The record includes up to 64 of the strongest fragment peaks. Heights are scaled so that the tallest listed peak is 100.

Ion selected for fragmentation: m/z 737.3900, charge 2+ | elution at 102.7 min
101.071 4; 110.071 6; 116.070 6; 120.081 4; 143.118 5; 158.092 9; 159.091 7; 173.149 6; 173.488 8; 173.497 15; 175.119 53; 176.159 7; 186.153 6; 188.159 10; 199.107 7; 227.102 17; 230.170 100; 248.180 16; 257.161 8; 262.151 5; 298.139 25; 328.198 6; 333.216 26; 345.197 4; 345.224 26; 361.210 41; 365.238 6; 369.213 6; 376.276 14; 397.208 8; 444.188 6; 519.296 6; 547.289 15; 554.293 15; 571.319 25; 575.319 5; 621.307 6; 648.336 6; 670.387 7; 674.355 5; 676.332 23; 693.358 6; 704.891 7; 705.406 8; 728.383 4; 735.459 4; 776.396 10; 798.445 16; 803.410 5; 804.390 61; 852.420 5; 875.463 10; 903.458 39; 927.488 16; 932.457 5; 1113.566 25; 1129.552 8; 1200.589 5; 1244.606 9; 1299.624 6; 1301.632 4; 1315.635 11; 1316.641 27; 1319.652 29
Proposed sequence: (tmt)-MWEQVPEAVR
Estimated confidence: almost certain, 99%
Precursor mass error: +0.4 ppm
Backbone bonds with an ion: 8 of 9
Observed mass: 1472.765 Da
Order taken from the database: P6-E7
Interpreted peaks: cleaved tag (230.170), b4 (804.390), y1 (175.119), b1 (361.210), b5 (903.458), y3 (345.224), a1 (333.216), y5 (571.319), y9 (1113.566), PEA internal (298.139), b3 (676.332), PE internal (227.102), y7 (798.445), y8 (927.488), y5-NH3 (554.293), b2 (547.289), a5 (875.463), a4 (776.396), y1-NH3 (158.092), y2-NH3 (257.161), VPEA internal (397.208), b7 (1129.552), PE-CO internal (199.107), imm W (159.091), y6 (670.387), WEQ internal (444.188), a3 (648.336), a2 (519.296), y3-NH3 (328.198), b8 (1200.589), precursor-H2O^2+ (728.383), imm Q (101.071)

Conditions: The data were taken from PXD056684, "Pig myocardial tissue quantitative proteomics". Species: Sus scrofa domesticus. The sample: strain: Large White; material: myocardial tissue. The peptides come from proteins digested with trypsin. Fragmentation was carried out by HCD, with Orbitrap Fusion as the instrument.